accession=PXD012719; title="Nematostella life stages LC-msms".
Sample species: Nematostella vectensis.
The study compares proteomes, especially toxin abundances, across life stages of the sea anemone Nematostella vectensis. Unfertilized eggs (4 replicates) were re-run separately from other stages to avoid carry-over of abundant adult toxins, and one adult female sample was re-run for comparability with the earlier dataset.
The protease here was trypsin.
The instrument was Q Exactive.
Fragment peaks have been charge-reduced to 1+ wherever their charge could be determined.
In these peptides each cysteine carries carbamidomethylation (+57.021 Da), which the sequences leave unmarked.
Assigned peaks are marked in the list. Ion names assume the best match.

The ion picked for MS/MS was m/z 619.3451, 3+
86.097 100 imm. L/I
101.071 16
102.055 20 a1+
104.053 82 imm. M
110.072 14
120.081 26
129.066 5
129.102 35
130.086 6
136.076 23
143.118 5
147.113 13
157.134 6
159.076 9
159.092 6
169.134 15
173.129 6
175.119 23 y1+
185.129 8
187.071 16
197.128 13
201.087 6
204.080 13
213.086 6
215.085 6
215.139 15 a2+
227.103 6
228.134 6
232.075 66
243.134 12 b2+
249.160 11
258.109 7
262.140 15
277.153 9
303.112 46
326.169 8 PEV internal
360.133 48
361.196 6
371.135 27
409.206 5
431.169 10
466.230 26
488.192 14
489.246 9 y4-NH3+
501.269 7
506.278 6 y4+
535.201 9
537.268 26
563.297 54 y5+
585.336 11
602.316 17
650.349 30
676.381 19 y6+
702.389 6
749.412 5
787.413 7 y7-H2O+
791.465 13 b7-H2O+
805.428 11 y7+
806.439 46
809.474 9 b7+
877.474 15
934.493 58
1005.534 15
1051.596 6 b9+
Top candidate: ELLKPEVIEEIGTMVR (probable)
Chemical formula: C82H142N20O26S
Calculated mass: 1855.0125 Da
Error: +0.5 ppm
Share of listed intensity explained: 33%
Bond coverage: 7 of 15
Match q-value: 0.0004
Stretches of unproven order: E1-L2, L3-V7, I8-E9, T13-V15